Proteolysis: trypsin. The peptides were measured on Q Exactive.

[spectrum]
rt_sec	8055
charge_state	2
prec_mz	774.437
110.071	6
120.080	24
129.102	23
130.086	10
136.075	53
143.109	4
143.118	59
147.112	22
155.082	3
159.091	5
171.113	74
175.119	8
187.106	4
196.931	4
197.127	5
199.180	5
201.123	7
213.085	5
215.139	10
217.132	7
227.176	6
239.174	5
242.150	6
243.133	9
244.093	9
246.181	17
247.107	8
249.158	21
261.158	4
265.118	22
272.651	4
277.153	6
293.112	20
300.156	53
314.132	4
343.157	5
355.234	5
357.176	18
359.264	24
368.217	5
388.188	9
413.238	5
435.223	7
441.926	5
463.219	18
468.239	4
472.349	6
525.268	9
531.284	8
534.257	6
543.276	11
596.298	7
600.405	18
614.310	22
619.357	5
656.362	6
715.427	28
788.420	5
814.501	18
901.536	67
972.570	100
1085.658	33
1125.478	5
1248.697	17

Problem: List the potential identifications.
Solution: GLEYLASVDQLLVK
Confidence: near certain, 99%
Also possible: n/a

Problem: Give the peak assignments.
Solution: 147.11 y1 | 246.18 y2 | 359.26 y3 | 472.35 y4 | 600.41 y5 | 715.43 y6 | 814.50 y7 | 901.54 y8 | 972.57 y9 | 1085.66 y10 | 171.11 b2 | 300.16 b3 | 463.22 b4 | 129.10 y1-H2O | 130.09 y1-NH3 | 143.12 a2 | 435.22 a4 | 187.11 SV internal | 199.18 LL-CO internal | 215.14 LE-CO internal | 227.18 LL internal | 242.15 QL internal | 243.13 LE internal | 244.09 DQ internal | 249.16 YL-CO internal | 265.12 EY-CO internal | 277.15 YL internal | 293.11 EY internal | 355.23 QLL internal | 357.18 DQL internal | 136.08 Y immonium